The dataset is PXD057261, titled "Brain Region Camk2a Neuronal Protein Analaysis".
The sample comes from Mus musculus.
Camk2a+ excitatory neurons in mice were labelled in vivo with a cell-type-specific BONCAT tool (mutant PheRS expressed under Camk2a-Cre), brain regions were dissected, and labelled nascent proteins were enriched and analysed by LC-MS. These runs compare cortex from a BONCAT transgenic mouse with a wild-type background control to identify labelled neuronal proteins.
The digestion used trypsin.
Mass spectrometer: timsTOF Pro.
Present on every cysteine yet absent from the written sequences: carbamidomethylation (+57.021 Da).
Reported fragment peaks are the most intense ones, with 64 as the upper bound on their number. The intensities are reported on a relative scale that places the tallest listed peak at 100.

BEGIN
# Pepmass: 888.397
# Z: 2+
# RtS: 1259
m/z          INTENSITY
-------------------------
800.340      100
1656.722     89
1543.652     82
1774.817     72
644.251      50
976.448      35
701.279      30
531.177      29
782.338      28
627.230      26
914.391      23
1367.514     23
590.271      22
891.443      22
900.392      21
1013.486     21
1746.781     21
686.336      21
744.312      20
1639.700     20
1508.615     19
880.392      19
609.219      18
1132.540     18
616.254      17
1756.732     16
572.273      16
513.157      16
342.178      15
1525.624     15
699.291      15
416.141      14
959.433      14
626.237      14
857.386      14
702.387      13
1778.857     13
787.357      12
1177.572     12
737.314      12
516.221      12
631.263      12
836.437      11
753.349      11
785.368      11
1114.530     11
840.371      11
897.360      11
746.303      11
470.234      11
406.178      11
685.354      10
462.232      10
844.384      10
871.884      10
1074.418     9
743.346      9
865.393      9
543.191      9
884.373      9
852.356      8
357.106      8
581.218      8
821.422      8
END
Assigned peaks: {"internal NNL": 342.178, "b4": 416.141, "internal LQNN": 470.234, "b5-H2O": 513.157, "internal NCLQ": 516.221, "b5": 531.177, "y5-NH3": 572.273, "a6": 616.254, "b6-H2O": 626.237, "b6-NH3": 627.230, "b6": 644.251, "y6-NH3": 685.354, "b7": 701.279, "y6": 702.387, "b8-H2O": 782.338, "b8": 800.340, "y7-H2O": 844.384, "b9-NH3": 897.360, "b9": 914.391, "y8-NH3": 959.433, "y8": 976.448, "b10": 1074.418, "y10-H2O": 1114.530, "y10": 1132.540, "b14-H2O": 1525.624, "b14": 1543.652, "b15-NH3": 1639.700, "b15": 1656.722}
Rank 1: GDQDDLGVNCLQNNLT
Confidence in the match: secure, 99%
PTMs: only the fixed ones | Chemical formula: C70H114N22O30S | Monoisotopic mass: 1774.7792 Da | Matched intensity: 57% | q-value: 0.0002 | From protein: Chondroitin sulfate proteoglycan 5 (Cspg5, Q71M36) | Residues: 551-566 | Precursor neutral mass: 1774.779 Da | Order not shown by the fragments: G1-D4, L11-N14